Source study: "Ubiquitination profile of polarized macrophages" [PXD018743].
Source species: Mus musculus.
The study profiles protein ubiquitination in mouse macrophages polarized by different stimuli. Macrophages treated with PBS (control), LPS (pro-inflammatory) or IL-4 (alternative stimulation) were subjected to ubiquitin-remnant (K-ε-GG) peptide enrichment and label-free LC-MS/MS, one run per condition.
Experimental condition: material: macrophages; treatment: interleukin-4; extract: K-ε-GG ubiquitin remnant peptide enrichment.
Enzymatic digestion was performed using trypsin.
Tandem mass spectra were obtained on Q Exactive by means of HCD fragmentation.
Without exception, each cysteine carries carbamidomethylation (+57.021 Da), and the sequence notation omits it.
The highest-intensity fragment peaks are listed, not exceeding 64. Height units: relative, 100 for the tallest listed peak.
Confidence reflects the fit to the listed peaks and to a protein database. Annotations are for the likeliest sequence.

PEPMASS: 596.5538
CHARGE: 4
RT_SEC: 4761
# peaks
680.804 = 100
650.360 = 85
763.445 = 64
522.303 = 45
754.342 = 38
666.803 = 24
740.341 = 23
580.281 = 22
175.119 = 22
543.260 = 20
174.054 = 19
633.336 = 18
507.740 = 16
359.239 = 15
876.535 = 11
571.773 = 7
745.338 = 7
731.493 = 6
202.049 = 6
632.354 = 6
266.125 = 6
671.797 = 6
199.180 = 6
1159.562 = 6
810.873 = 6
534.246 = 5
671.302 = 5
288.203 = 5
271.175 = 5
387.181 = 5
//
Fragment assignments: y1 (175.119), y2 (288.203), y3 (359.239), y4 (522.303), y5 (650.360), y6 (763.445), y7 (876.535), b2 (266.125), b5 (534.246), b6 (671.302), b9^2 (507.740), b10^2 (543.260), b11^2 (571.773), b12^2 (680.804), b13^2 (754.342), b14^2 (810.873), y2-NH3 (271.175), y5-NH3 (633.336), b12-H2O^2 (671.797), b13-H2O^2 (745.338)
Likeliest peptide: HQNPGHTLEAGW(+31.99)FLLQYALR (confidence 90%)
Theoretical neutral mass: 2382.1869 Da | Precursor error: -0.3 ppm | Intensity explained: 80% | Species: Mus musculus